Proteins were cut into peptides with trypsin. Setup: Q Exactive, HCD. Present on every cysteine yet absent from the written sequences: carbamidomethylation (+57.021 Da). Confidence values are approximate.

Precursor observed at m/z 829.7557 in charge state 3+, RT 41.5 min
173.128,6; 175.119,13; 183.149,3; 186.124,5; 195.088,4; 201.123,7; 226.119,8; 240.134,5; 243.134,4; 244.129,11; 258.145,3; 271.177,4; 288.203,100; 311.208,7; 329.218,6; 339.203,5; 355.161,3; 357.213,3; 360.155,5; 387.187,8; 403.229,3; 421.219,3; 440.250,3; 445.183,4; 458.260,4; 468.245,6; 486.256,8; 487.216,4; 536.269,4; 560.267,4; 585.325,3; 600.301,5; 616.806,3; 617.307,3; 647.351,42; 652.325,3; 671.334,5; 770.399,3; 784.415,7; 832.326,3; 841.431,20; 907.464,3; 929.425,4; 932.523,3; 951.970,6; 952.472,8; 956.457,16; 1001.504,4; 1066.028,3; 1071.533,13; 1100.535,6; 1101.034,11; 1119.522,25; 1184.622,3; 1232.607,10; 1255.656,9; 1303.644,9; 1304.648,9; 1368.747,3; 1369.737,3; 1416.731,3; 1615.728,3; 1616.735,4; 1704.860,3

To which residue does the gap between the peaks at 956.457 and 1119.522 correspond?
Delta = 163.065; match: tyrosine (Y) (residue mass 163.063).

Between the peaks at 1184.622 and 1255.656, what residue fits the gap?
The residue matching the gap of 71.034 is alanine (A), residue mass 71.037.

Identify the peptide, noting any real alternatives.
VGSIEVGKDADIAIYDGHPFDIR (99%)

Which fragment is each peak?
175.119: y_1 +R
288.203: y_2 +I
403.229: y_3 +D
647.351: y_5 +PF
784.415: y_6 +H
841.431: y_7 +G
421.219: y_7(2+)
956.457: y_8 +D
1119.522: y_9 +Y
560.267: y_9(2+)
1232.607: y_10 +I
616.806: y_10(2+)
1303.644: y_11 +A
652.325: y_11(2+)
1416.731: y_12 +I
951.970: y_17(2+)
1001.504: y_18(2+) +V
1066.028: y_19(2+) +E
244.129: b_3 +VGS
357.213: b_4 +I
486.256: b_5 +E
585.325: b_6 +V
1071.533: b_11
536.269: b_11(2+)
1184.622: b_12 +I
1255.656: b_13 +A
1368.747: b_14 +I
1100.535: b_21(2+)
271.177: y_2-NH3
226.119: b_3-H2O
339.203: b_4-H2O
468.245: b_5-H2O
329.218: a_4
458.260: a_5
173.128: internal SI-CO
186.124: internal GK
195.088: internal GH
201.123: internal SI
240.134: internal GSI-H2O
243.134: internal IE
258.145: internal GSI
360.155: internal PFD
387.187: internal GSIE
617.307: y_10(2+)+i
952.472: y_17(2+)+i
1101.034: b_21(2+)+i
1304.648: y_11+i

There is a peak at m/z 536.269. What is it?
That's b_11(2+) at m/z 536.269, in other words the first 11 residues (VGSIEVGKDAD), charge 2+.

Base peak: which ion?
That peak, m/z 288.203, is y_2: the last 2 residues (IR), charge 1+.